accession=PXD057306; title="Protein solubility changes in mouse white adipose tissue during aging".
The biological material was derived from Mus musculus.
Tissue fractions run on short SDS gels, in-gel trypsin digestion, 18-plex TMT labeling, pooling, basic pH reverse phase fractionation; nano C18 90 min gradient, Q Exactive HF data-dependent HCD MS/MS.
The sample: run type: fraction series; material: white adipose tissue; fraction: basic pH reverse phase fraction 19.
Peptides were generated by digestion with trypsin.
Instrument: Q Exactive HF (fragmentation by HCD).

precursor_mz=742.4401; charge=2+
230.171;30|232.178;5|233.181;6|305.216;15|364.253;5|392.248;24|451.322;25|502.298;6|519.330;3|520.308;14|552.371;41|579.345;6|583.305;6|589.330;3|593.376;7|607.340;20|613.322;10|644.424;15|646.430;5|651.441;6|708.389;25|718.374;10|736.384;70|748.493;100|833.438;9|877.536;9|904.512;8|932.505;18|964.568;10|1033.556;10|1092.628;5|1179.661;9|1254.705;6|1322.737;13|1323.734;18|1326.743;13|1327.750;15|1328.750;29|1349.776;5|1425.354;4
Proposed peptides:
1) [+304.2071]-SQSEPVTK[+304.2071]: 0.99
Modifications: a TMTpro tag on the N-terminus and a TMTpro tag on K8
Chemical formula: C52[13C]14H112N12[15N]4O21
Theoretical neutral mass: 1482.8539 Da
Bonds covered: 7 of 7
Taxon: Mus musculus
Observed mass: 1482.866 Da
Stretches of unproven order: none
Fragment annotation: [(748.49, "y4"), (736.38, "b4"), (552.37, "y2"), (708.39, "a4"), (451.32, "y1"), (392.25, "b1"), (607.34, "b3"), (932.51, "b6"), (305.22, "intact tag"), (520.31, "b2"), (718.37, "b4-H2O"), (1033.56, "b7"), (964.57, "y6"), (833.44, "b5"), (877.54, "y5"), (904.51, "a6"), (579.35, "a3"), (502.30, "b2-H2O"), (651.44, "y3"), (364.25, "a1"), (1092.63, "y7"), (589.33, "b3-H2O")]